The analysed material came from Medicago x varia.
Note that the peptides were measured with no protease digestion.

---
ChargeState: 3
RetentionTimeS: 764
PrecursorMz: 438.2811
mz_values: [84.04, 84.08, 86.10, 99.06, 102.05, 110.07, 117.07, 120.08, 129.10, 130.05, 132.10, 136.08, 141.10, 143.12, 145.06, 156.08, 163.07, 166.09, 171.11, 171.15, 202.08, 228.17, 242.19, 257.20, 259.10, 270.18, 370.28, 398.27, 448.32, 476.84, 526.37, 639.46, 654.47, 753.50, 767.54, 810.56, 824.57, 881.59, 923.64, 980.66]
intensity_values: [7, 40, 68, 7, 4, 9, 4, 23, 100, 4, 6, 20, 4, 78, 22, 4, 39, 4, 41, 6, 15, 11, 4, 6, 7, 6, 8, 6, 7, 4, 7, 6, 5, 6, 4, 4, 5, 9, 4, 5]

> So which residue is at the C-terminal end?
The residue is glycine (G).

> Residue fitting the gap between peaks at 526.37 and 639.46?
Here the gap is 113.09, a match for leucine or isoleucine (L/I) with its residue mass of 113.08.

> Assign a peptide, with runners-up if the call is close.
* AVVKKLKGVLGGSG: high, 99%

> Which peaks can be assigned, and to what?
{"imm. K-NH3": 84.08, "imm. L/I": 86.10, "a2": 143.12, "y2-H2O": 145.06, "y2": 163.07, "b2": 171.11, "y3-H2O": 202.08, "int VK": 228.17, "a3": 242.19, "int KK": 257.20, "y4-H2O": 259.10, "b3": 270.18, "a4": 370.28, "b4": 398.27, "b5": 526.37, "b6": 639.46, "b7": 767.54, "b8": 824.57, "b9": 923.64}